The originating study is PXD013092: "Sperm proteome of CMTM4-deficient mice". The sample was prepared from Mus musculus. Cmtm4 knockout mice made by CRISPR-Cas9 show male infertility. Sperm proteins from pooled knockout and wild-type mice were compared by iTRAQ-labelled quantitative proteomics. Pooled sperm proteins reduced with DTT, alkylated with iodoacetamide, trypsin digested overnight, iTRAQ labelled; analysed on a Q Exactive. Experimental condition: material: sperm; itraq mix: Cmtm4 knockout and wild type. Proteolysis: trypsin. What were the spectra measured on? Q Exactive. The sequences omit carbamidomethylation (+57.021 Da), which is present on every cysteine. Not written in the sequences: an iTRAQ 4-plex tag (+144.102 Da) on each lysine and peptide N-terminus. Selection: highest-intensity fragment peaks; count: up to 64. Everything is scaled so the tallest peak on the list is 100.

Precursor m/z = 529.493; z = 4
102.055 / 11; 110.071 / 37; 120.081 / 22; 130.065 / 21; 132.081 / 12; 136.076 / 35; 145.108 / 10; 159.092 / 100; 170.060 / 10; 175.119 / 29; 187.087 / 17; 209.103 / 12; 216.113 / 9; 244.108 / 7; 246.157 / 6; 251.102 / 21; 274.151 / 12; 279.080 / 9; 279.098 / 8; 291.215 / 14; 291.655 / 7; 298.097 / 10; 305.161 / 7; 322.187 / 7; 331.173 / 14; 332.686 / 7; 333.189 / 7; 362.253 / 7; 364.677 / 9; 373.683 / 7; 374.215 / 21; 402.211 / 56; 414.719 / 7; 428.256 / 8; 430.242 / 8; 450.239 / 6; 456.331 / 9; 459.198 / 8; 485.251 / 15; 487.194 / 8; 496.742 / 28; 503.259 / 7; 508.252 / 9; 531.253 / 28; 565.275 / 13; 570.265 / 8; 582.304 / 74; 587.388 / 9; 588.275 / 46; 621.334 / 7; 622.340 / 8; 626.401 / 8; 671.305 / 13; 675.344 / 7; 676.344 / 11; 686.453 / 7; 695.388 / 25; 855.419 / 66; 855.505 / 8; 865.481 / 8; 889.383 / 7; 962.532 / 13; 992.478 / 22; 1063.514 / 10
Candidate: EGAEGWDYAHCLPYFR, 99%
Chemical formula: C94[13C]3H131N24[15N]O27S
Theoretical neutral mass: 2113.9438 Da
Share of listed intensity explained: 76%
Bond coverage: 15 of 15
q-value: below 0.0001
Stretches of unproven order: none
Interpreted peaks: 175.12 (y1+), 322.19 (y2+), 485.25 (y3+), 582.30 (y4+), 291.66 (y4++), 695.39 (y5+), 855.42 (y6+), 992.48 (y7+), 496.74 (y7++), 1063.51 (y8+), 671.31 (y10++), 274.15 (b1+), 331.17 (b2+), 402.21 (b3+), 531.25 (b4+), 588.28 (b5+), 889.38 (b7+), 305.16 (y2-NH3+), 565.28 (y4-NH3+), 570.27 (b5-H2O+), 246.16 (a1+), 374.22 (a3+), 503.26 (a4+), 209.10 (internal-AH), 216.11 (internal-GW-CO), 244.11 (internal-GW), 251.10 (internal-DY-CO), 279.10 (internal-DY), 298.10 (internal-HC), 487.19 (internal-DYAH), 102.06 (immonium E), 110.07 (immonium H), 120.08 (immonium F), 136.08 (immonium Y), 159.09 (immonium W), 145.11 (cleaved tag)